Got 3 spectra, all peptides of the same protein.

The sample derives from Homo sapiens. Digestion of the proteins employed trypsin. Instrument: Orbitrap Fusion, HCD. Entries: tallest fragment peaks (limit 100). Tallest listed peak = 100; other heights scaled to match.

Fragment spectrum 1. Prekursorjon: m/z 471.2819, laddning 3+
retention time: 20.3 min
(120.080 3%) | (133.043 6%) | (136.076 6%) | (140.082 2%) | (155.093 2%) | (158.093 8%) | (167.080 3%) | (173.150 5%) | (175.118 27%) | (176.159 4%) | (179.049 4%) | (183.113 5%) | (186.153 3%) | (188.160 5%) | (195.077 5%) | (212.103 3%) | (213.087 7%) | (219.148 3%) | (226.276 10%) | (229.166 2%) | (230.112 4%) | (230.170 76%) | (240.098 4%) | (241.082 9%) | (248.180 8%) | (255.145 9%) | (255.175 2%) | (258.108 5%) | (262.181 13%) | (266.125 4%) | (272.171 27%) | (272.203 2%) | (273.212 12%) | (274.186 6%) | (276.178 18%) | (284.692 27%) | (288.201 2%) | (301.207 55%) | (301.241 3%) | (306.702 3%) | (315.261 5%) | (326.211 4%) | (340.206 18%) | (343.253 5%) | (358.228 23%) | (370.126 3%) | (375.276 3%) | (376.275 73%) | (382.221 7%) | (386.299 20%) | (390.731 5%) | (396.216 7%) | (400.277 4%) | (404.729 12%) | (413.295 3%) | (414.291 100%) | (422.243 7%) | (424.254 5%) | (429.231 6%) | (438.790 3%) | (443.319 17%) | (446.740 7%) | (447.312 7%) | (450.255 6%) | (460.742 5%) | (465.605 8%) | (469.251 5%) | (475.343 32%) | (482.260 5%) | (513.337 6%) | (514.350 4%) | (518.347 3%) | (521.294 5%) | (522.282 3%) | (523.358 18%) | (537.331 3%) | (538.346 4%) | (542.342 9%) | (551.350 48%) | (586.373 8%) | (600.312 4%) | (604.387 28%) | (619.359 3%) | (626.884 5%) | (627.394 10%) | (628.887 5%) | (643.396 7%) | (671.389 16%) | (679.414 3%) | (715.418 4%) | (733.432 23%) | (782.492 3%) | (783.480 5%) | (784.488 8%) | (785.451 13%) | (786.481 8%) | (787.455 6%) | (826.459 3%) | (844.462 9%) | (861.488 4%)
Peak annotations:
- internal QE-CO, 230.112
- intact tag, 230.170
- internal QE-H2O, 240.098
- internal QE, 258.108
- internal HQ, 266.125
- a1, 273.212
- b3^2+, 276.178
- b1, 301.207
- b4^2+, 340.206
- y1, 376.275
- a2, 386.299
- b5-NH3^2+, 396.216
- b5^2+, 404.729
- b2, 414.291
- y5-H2O^2+, 422.243
- b6-NH3^2+, 460.742
- prec-NH3^3+, 465.605
- b6^2+, 469.251
- y2, 475.343
- a3, 523.358
- b3, 551.350
- y3-H2O, 586.373
- y3, 604.387
- b4, 679.414
- y4-H2O, 715.418
- y4, 733.432
- y5-NH3, 844.462
- y5, 861.488
Top hit: [TMT6plex]-AIHQEEVK[TMT6plex] [very high, 99%]

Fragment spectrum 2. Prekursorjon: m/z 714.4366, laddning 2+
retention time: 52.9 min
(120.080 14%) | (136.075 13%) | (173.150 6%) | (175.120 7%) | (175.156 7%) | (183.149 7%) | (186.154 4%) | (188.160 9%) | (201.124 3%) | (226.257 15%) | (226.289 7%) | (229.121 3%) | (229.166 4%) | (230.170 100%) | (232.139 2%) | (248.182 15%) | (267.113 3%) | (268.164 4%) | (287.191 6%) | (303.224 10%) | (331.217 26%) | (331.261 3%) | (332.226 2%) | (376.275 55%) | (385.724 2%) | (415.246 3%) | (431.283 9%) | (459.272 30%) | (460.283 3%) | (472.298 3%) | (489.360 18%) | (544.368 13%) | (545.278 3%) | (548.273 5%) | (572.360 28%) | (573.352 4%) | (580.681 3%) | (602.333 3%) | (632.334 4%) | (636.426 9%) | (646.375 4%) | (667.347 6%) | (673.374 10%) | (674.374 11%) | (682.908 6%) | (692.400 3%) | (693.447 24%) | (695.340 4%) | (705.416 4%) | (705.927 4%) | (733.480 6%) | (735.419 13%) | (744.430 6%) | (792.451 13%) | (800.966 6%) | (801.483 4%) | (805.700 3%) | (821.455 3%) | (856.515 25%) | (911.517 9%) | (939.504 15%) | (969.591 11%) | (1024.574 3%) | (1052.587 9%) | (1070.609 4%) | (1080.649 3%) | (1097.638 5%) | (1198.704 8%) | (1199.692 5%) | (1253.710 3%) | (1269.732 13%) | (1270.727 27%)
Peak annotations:
- imm(F), 120.080
- imm(Y), 136.075
- intact tag, 230.170
- a1, 303.224
- b1, 331.217
- y1, 376.275
- a2, 431.283
- b2, 459.272
- y2, 489.360
- a3, 544.368
- b3, 572.360
- y3, 636.426
- y4, 693.447
- prec-NH3^2+, 705.927
- b4, 735.419
- b5, 792.451
- y5, 856.515
- a6, 911.517
- b6, 939.504
- y6, 969.591
- b7, 1052.587
- y7-NH3, 1080.649
- y7, 1097.638
Top hit: [TMT6plex]-TQLYGFLK[TMT6plex] [very high, 99%]

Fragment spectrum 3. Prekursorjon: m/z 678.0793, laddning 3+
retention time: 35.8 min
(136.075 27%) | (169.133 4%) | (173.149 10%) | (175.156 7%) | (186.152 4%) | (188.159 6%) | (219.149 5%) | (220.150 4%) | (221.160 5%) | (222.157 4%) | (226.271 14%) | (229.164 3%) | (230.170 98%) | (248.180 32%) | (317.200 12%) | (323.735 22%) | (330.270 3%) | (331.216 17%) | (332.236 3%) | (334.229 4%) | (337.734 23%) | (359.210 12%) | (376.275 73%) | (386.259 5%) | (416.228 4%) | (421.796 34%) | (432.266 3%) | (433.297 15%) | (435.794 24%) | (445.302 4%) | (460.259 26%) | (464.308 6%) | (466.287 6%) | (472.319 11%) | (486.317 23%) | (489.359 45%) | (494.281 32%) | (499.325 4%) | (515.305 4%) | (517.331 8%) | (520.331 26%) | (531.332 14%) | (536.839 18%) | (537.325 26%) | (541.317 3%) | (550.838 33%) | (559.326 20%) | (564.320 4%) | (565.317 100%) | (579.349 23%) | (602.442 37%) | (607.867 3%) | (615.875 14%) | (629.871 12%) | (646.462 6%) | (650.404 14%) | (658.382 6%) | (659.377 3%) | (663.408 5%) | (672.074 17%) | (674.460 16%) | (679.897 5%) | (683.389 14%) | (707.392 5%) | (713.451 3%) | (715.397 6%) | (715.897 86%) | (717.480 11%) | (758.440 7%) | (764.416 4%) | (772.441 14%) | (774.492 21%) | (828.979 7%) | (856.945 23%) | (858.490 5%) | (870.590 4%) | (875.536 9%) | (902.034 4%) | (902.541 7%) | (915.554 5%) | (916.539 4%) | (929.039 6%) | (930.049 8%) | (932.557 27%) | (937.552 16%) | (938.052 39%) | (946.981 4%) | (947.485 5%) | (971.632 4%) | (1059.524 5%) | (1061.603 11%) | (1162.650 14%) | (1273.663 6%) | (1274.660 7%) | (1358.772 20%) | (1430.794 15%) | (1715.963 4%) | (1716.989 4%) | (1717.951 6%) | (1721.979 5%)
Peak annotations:
- intact tag, 230.170
- b1, 317.200
- b2^2+, 337.734
- y1, 376.275
- b3^2+, 386.259
- b4^2+, 435.794
- b5^2+, 486.317
- y2, 489.359
- b6^2+, 550.838
- b7^2+, 579.349
- y3, 602.442
- b8^2+, 629.871
- a2, 646.462
- b9^2+, 658.382
- prec-H2O^3+, 672.074
- b2, 674.460
- y11^2+, 679.897
- b10-NH3^2+, 707.392
- b10^2+, 715.897
- b11^2+, 772.441
- y5, 774.492
- b12^2+, 828.979
- y6, 875.536
- y7, 932.557
- b5, 971.632
- y8, 1061.603
- y9, 1162.650
- y11, 1358.772
- b10, 1430.794
Top hit: [TMT6plex]-SK[TMT6plex]PVTEGTGDIIK[TMT6plex] [very high, 99%]

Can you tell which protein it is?
GRIP and coiled-coil domain-containing protein 2 (GCC2, Q8IWJ2).